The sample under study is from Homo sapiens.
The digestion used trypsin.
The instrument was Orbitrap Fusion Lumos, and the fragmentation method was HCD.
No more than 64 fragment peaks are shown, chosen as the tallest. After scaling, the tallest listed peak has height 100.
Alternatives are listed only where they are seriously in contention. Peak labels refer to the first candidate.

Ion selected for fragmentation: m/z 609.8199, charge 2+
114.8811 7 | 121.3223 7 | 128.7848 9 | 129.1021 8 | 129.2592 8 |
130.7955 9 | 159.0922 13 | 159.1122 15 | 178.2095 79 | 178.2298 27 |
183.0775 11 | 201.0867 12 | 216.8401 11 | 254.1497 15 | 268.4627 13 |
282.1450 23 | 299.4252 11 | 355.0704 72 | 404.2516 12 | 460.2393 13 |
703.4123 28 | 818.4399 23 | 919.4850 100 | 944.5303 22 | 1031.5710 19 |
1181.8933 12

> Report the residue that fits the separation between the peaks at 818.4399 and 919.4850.
The spacing comes out at 101.0451. That corresponds to threonine (T), residue mass 101.0477.

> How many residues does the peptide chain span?
Residue count: 11.

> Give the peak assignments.
404.2516 (y4), 703.4123 (y6 +GK(gg)), 818.4399 (y7 +D), 919.4850 (y8 +T), 201.0867 (b2 +(ac)-AS), 129.1021 (y1-H2O), 183.0775 (b2-H2O), 282.1450 (b3-H2O)

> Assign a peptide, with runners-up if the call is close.
(ac)-ASVTDGK(gg)TGVK
Certainty: 0.99

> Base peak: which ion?
For m/z 919.4850, the assignment is y8: the last 8 residues (TDGKTGVK), charge 1+.

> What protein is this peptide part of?
Ras-related protein Rab-3B (RAB3B, P20337), residues 2 to 12.